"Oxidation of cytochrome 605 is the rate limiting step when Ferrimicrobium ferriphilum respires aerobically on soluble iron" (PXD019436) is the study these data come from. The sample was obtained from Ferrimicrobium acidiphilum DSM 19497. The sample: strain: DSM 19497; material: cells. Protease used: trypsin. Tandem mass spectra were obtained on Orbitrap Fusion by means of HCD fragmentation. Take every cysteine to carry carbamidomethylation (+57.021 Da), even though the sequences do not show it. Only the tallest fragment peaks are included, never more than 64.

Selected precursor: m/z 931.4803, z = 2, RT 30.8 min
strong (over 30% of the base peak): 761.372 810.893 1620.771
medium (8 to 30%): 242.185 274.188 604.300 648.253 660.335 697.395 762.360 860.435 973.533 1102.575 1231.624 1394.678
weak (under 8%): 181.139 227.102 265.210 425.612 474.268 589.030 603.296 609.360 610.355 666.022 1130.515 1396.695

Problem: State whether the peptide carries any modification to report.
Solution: No, there is none to report.

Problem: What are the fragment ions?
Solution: int. PE = 227.10, b2 = 242.19, y2 = 274.19, y4 = 474.27, int. PEYEE = 648.25, y6 = 660.34, y7 = 761.37, y13^2 = 762.36, y14^2 = 810.89, y8 = 860.44, y9 = 973.53, y10 = 1102.58, y11 = 1231.62, y12 = 1394.68, y14 = 1620.77

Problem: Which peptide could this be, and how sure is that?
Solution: LKPEYEEIVTGEAEVR
ID confidence: 0.99
Other possibilities: n/a

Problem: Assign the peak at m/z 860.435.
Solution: For m/z 860.435, the assignment is y8: the last 8 residues (VTGEAEVR), charge 1+.

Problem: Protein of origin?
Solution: Translation initiation factor IF-2 (infB, A0A0D8FYI4), residues 817 to 832.

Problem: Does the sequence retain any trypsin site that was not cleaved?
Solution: Zero.